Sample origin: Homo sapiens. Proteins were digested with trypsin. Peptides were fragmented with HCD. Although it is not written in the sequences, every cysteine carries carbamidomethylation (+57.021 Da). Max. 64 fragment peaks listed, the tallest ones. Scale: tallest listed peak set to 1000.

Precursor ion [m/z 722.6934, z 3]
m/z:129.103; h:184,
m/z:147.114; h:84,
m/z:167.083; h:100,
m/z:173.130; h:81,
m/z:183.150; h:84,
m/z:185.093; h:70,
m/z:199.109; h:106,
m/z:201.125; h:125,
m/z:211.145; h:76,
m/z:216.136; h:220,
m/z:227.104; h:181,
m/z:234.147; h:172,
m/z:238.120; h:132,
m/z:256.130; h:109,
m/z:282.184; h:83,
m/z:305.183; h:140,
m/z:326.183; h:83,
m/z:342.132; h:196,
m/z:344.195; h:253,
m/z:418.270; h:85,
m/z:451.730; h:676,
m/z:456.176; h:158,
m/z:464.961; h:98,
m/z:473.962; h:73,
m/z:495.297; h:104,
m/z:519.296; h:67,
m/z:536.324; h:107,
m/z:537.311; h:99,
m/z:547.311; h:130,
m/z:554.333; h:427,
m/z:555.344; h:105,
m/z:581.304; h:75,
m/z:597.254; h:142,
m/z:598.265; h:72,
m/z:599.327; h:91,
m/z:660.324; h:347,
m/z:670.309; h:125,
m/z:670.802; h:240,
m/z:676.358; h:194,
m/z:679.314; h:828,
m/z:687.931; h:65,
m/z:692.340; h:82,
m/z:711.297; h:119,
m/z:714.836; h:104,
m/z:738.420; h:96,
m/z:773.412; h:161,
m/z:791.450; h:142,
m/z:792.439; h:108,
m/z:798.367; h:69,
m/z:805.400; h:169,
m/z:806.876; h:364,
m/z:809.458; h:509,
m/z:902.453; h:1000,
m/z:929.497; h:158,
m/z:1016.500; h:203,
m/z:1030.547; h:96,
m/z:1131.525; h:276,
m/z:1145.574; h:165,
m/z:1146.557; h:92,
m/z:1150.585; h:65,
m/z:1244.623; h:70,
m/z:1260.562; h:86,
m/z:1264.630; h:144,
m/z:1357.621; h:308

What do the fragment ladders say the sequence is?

From precursor m/z 722.6934 and charge 3+, the neutral mass comes to 2165.058 Da.

y ladder from the C-terminus, baseline water + proton = 19.018:
y1 147.114: +128.096 = K
y2 234.147: +87.033 = S
y3 305.183: +71.036 = A
y4 418.270: +113.087 = L/I
y5 547.311: +129.041 = E
y6 676.358: +129.047 = E
y7 805.400: +129.042 = E
y8 902.453: +97.053 = P
y9 1016.500: +114.047 = N
y10 1131.525: +115.025 = a mass that would fit D
y11 1260.562: +129.037 = E
y12 1357.621: +97.059 = P
From: last y ion; to: whole peptide (MH+); difference: 808.44 = a gap (residues unknown)

Series: b; read from: N-terminus; start: a proton (1.007):
b2 216.136: +215.129 = a gap (could be K + S, in either order)
b3 344.195: +128.059 = Q
b5 554.333: +210.138 = a gap (could be L/I + P, in either order)
b7 738.420: +184.087 = a gap (could be P + S, in either order)
b8 809.458: +71.038 = A
b ion 1150.585: +341.127 = a gap (residues unknown)
b ion 1264.630: +114.045 = N

Partial sequence: {215.129}Q{210.138}{184.087}APE{115.025}NPEEELASK. Any L could be I.

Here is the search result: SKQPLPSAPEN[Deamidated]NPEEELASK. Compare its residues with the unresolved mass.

Gap 215.129 -> SK (215.127)
Gap 210.138 -> PL (210.137)
Gap 184.087 -> PS (184.085)
Gap 115.025 -> N[Deamidated] (115.027)
The whole peptide comes to 2165.049 Da, against 2165.058 measured.

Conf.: secure
Identified fragments: 129.103 [y(1)-H2O], 147.114 [y(1)], 167.083 [int. PS-H2O], 183.150 [int. PL-CO], 185.093 [int. PS], 199.109 [b(2)-NH3], 201.125 [y(4)-NH3²⁺], 211.145 [int. PL], 216.136 [b(2)], 227.104 [int. PE], 234.147 [y(2)], 238.120 [int. PSA-H2O], 256.130 [int. PSA], 305.183 [y(3)], 326.183 [b(3)-H2O], 342.132 [int. PEN[Deamidated]], 344.195 [b(3)], 418.270 [y(4)], 451.730 [y(8)²⁺], 456.176 [int. PEN[Deamidated]N], 536.324 [b(5)-H2O], 537.311 [b(5)-NH3], 547.311 [y(5)], 554.333 [b(5)], 597.254 [int. PSAPEN[Deamidated]], 670.309 [y(12)-H2O²⁺], 670.802 [y(12)-NH3²⁺], 676.358 [y(6)], 679.314 [y(12)²⁺], 714.836 [y(13)²⁺], 738.420 [b(7)], 791.450 [b(8)-H2O], 798.367 [y(15)-NH3²⁺], 805.400 [y(7)], 806.876 [y(15)²⁺], 809.458 [b(8)], 902.453 [y(8)], 1016.500 [y(9)], 1131.525 [y(10)], 1150.585 [b(11)], 1260.562 [y(11)], 1264.630 [b(12)], 1357.621 [y(12)]